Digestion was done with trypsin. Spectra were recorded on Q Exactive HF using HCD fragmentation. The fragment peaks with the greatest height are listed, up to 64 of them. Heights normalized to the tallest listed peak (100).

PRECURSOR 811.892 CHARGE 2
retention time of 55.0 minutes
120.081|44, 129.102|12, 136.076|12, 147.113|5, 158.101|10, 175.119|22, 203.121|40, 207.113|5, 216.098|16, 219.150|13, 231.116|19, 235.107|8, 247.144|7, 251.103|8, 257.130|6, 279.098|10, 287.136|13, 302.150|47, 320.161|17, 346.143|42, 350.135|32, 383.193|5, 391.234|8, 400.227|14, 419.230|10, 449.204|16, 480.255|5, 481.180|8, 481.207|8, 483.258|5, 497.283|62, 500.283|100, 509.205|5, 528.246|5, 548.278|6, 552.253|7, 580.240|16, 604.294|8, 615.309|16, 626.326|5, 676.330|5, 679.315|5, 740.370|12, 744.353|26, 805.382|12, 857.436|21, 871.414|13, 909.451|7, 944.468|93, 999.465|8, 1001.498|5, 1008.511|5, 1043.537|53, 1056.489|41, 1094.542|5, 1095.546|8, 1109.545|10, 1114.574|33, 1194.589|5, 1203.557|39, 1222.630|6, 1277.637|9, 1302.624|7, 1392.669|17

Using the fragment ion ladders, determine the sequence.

Precursor m/z 811.892, charge 2+, neutral mass 1621.769 Da.

y ladder, read from the C-terminal end, beginning with water plus a proton (19.018):
y1 175.119: +156.101 = R
y(n) 500.283: +325.164 = residues not identified by this step
y(n) 615.309: +115.026 = D
y(n) 744.353: +129.044 = E
y(n) 857.436: +113.083 = L/I
y(n) 944.468: +87.032 = S
y(n) 1043.537: +99.069 = V
y(n) 1114.574: +71.037 = A
y(n) 1277.637: +163.063 = Y
y(n) 1392.669: +115.032 = D
Last y -> MH+ (whole peptide): 230.11 = perhaps E + T, or M + V (order unknown)

Starting from a proton (1.007), the b series reads from the N-terminus:
b2 231.116: +230.109 = perhaps E + T, or M + V (order unknown)
b3 346.143: +115.027 = D
b4 509.205: +163.062 = Y
b5 580.240: +71.035 = A
b6 679.315: +99.075 = V

Putting the steps together: <230.109>DYAVSLED<325.164>R. This is not a full sequence. Leu and Ile weigh the same, so both are written L.

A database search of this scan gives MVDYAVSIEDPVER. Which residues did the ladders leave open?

MV accounts for the 230.109 gap (calc. 230.109).
PVE accounts for the 325.164 gap (calc. 325.164).
Its calculated mass is 1621.766 Da, and the precursor gives 1621.769.

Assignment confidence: almost certain, 99%
Peak labels: Imm-Y 136.076 | y1 175.119 | a2 203.121 | internal YA-CO 207.113 | b2 231.116 | internal YA 235.107 | internal DY-CO 251.103 | internal DY 279.098 | y2-NH3 287.136 | b3 346.143 | internal DYA 350.135 | internal VDYA 449.204 | y4-NH3 483.258 | y4 500.283 | b4 509.205 | a5 552.253 | b5 580.240 | y5 615.309 | b6 679.315 | y6 744.353 | y7 857.436 | y8 944.468 | y9 1043.537 | y10 1114.574 | y11 1277.637 | y12 1392.669
Probable second peptide in the scan: ATFVFGQMNEPPGAR/2 at m/z 811.39, with b3 320.161 | b4 419.230 | y5 497.283 | y6 626.326 | y7 740.370 | y8 871.414 | y9 999.465 | y10 1056.489 | y11 1203.557 | y12 1302.624